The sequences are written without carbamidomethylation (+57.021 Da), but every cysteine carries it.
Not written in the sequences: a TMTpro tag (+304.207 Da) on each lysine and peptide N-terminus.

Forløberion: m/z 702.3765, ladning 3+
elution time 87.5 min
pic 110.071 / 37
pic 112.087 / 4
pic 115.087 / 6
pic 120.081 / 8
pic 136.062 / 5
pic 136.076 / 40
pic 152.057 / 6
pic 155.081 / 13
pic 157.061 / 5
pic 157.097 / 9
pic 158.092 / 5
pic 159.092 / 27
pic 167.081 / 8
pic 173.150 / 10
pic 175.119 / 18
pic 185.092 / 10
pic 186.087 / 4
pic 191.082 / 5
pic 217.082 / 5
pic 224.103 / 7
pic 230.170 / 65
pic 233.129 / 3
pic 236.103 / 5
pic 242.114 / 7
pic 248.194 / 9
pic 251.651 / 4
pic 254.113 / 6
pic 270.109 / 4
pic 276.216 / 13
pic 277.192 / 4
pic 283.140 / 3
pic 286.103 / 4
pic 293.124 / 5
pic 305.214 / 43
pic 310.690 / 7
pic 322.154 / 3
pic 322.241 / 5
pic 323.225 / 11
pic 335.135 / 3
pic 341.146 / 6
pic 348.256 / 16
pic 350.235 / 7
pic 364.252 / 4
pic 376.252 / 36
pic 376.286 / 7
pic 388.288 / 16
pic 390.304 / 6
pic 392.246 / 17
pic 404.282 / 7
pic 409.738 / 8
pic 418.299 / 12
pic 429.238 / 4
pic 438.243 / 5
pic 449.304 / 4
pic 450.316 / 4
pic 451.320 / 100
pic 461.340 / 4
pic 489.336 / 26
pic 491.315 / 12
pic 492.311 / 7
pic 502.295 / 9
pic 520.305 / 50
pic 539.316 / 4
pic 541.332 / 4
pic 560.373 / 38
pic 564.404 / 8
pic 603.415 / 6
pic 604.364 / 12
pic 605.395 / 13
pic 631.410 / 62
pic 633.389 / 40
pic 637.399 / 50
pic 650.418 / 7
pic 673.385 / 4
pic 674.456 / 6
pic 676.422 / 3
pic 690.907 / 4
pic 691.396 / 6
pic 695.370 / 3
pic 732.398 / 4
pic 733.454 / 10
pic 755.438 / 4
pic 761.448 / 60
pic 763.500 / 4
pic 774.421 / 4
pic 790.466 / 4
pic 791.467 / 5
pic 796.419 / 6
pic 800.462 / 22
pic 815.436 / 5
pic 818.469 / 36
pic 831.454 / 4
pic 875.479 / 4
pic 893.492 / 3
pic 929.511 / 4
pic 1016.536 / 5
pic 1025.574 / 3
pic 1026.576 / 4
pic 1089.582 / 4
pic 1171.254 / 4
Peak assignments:
- 451.32: y1 +K
- 637.40: y2 +W
- 800.46: y3 +Y
- 929.51: y4 +E
- 1016.54: y5 +S
- 392.25: b1 +S
- 520.31: b2 +Q
- 633.39: b3 +L
- 761.45: b4 +Q
- 818.47: b5 +G
- 1089.58: b8 +PSS
- 310.69: y2-NH3^2
- 502.30: b2-H2O
- 364.25: a1
- 492.31: a2
- 605.40: a3
- 733.45: a4
- 224.10: int. GPS-H2O
- 242.11: int. GPS
- 283.14: int. QGP
- 136.08: imm. Y
- 159.09: imm. W
- 305.21: intact tag
Peptide call: SQLQGPSSSEYWK - 0.99
PTMs: only the fixed ones | Chemical formula: C82[13C]14H147N19[15N]4O29 | Monoisotopic mass: 2104.1086 Da | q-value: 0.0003 | Protein: Homeobox protein cut-like 1 (CUX1, P39880) | Protein positions: 868-880 | Species: Homo sapiens | Observed mass: 2104.108 Da

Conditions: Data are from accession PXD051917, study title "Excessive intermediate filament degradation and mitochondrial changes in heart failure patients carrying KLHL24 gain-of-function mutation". The sample was obtained from Homo sapiens. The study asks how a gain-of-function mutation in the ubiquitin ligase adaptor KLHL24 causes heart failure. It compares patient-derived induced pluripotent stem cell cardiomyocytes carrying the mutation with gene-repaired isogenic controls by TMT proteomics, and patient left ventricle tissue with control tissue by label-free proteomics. The digestion used trypsin. Setup: Orbitrap Exploris 480, HCD.